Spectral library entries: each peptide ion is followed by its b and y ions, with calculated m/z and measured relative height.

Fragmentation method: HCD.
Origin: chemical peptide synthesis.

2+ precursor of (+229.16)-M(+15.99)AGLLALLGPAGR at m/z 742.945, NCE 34
#1 175.119:39% y1
#2 232.140:10% y2
#3 377.206:57% b1
#4 400.230:25% y4
#5 448.243:21% b2
#6 457.252:68% y5
#7 505.264:7% b3
#8 570.336:38% y6
#9 618.348:30% b4
#10 683.420:31% y7
#11 731.432:26% b5
#12 754.457:58% y8
#13 802.469:41% b6
#14 867.541:49% y9
#15 915.553:39% b7
#16 1028.638:24% b8
#17 1037.647:66% y11
#18 1085.659:14% b9
#19 1108.684:100% y12

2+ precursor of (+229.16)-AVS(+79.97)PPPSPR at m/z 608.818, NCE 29
#1 175.119:3% y1
#2 272.172:4% y2
#3 301.207:4% b1
#4 400.276:3% b2
#5 456.257:1% y4
#6 553.309:2% y5
#7 567.274:5% b3
#8 650.362:100% y6

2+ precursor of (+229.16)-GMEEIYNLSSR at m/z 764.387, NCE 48
#1 175.119:34% y1
#2 262.151:10% y2
#3 287.192:29% b1
#4 349.183:7% y3
#5 418.232:15% b2
#6 462.267:10% y4
#7 547.275:38% b3
#8 576.310:4% y5
#9 676.317:100% b4
#10 739.373:6% y6
#11 789.401:32% b5
#12 852.457:5% y7
#13 952.465:7% b6
#14 1066.508:6% b7

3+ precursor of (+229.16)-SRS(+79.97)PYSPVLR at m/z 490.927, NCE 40
#1 175.119:100% y1
#2 237.155:94% b2^2
#3 242.666:21% y4^2
#4 288.203:13% y2
#5 317.202:10% b1
#6 320.654:65% b3^2
#7 387.271:11% y3
#8 473.303:6% b2
#9 484.324:84% y4
#10 571.356:64% y5
#11 592.289:5% b8^2
#12 734.420:17% y6
#13 831.472:96% y7

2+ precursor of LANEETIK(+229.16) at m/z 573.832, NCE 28
#1 185.128:18% b2
#2 299.171:26% b3
#3 376.276:93% y1
#4 428.214:17% b4
#5 481.771:15% y6^2
#6 489.360:58% y2
#7 590.407:100% y3
#8 658.304:13% b6
#9 719.450:66% y4
#10 848.493:21% y5
#11 962.536:15% y6

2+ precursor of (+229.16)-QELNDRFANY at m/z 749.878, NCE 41
#1 182.081:9% y1
#2 296.124:8% y2
#3 358.229:55% b1
#4 487.271:100% b2
#5 493.267:25% b6^2
#6 566.801:5% b7^2
#7 600.355:56% b3
#8 602.320:7% b8^2
#9 659.341:7% b9^2
#10 670.331:66% y5
#11 714.398:41% b4
#12 785.358:9% y6
#13 829.425:68% b5
#14 899.401:9% y7
#15 1012.485:21% y8
#16 1141.527:13% y9

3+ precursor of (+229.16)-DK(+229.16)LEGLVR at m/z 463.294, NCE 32
#1 175.119:61% y1
#2 274.187:2% y2
#3 345.197:12% b1
#4 351.731:9% b2^2
#5 408.273:7% b3^2
#6 444.293:22% y4
#7 472.794:27% b4^2
#8 501.305:59% b5^2
#9 522.342:28% y7^2
#10 557.847:100% b6^2
#11 573.336:6% y5
#12 607.381:47% b7^2
#13 686.420:6% y6
#14 1001.603:2% b5
#15 1114.687:1% b6

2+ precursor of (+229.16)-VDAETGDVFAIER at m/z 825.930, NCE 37
#1 175.119:100% y1
#2 304.162:12% y2
#3 329.239:38% b1
#4 417.246:8% y3
#5 444.266:96% b2
#6 488.283:11% y4
#7 515.303:19% b3
#8 635.351:10% y5
#9 644.345:39% b4
#10 734.420:91% y6
#11 745.393:10% b5
#12 802.414:6% b6
#13 849.446:4% y7
#14 906.468:9% y8
#15 917.441:91% b7
#16 1007.516:20% y9
#17 1016.510:36% b8
#18 1136.558:8% y10
#19 1163.578:16% b9
#20 1207.595:39% y11
#21 1234.615:13% b10
#22 1322.622:20% y12
#23 1347.699:2% b11
#24 1476.742:7% b12

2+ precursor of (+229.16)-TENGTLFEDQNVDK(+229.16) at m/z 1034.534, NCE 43
#1 331.218:37% b1
#2 376.276:100% y1
#3 460.260:39% b2
#4 491.303:23% y2
#5 574.303:27% b3
#6 590.371:10% y3
#7 631.325:21% b4
#8 732.373:37% b5
#9 832.473:8% y5
#10 845.457:18% b6
#11 947.500:5% y6
#12 992.525:8% b7
#13 1076.542:2% y7
#14 1121.568:4% b8
#15 1223.611:2% y8
#16 1236.595:7% b9